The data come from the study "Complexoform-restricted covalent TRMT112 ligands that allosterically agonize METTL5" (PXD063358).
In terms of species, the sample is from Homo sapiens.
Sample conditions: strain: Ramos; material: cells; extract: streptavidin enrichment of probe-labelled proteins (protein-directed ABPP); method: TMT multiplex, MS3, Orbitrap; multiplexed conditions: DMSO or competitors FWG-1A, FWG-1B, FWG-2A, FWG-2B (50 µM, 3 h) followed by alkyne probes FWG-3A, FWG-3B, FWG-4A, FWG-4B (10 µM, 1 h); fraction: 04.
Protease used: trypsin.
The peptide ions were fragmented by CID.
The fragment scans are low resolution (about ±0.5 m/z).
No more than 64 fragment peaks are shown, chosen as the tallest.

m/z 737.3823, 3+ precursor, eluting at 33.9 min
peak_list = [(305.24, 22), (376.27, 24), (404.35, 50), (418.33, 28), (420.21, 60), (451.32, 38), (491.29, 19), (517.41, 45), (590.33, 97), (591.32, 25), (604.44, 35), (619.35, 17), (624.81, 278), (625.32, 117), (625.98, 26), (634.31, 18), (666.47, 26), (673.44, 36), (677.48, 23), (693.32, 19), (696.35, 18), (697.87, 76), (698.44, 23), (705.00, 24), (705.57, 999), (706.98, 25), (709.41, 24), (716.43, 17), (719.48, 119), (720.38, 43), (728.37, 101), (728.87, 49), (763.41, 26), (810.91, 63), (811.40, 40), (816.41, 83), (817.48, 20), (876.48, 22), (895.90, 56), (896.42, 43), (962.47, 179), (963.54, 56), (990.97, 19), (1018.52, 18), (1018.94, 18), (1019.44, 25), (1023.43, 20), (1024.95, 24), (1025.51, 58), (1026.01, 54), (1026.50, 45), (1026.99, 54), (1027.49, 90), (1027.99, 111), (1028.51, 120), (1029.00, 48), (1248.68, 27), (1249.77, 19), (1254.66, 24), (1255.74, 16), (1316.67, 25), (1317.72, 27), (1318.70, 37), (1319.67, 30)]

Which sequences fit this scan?
[TMTpro]-DAGADLDK[TMTpro]PEPTC[Carbamidomethyl]GR
Confidence: very strong, 99%
Lower-ranked matches: none

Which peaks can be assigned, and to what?
b1 (420.21), b2 (491.29), y5 (590.33), y5 iso1 (591.32), b4 (619.35), y8++ (624.81), b8++ (697.87), y6 (719.48), y6 iso1 (720.38), b10++ (810.91), y7 (816.41), y7 iso1 (817.48), y14++ (895.90), b7 (962.47), b7 iso1 (963.54), y8 (1248.68), y8 iso1 (1249.77)

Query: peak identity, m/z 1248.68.
It is y8 at m/z 1248.68: the last 8 residues (KPEPTCGR), charge 1+.

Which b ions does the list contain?
b1, b2, b4, b7, b8 and b10.

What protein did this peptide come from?
NF-kappa-B inhibitor beta (NFKBIB, Q15653), residues 228 to 242.